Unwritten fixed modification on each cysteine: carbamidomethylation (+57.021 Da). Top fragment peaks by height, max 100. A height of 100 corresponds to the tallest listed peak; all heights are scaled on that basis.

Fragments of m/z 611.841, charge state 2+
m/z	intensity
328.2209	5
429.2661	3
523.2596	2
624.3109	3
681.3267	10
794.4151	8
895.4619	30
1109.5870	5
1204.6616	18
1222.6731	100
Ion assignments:
b2: 328.2209
b3: 429.2661
y5: 523.2596
y6: 624.3109
y7: 681.3267
y8: 794.4151
y9: 895.4619
y10: 1109.5870
precursor: 1222.6731
First choice: IK[hydroxyisobutyryl]TLGTGSFGR (90%)
Formula: C54H91N15O17
Bond coverage: 6 of 10
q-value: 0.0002
Source protein: cAMP-dependent protein kinase catalytic subunit alpha (Prkaca, P05132)
Location: 47-57
Taxon: Mus musculus

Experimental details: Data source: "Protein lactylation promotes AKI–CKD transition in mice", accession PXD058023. The sample was prepared from Mus musculus. Conditions of this sample: material: kidney. Proteolysis: trypsin. The data come from timsTOF Pro. Fragment peaks have been charge-reduced to 1+ wherever their charge could be determined.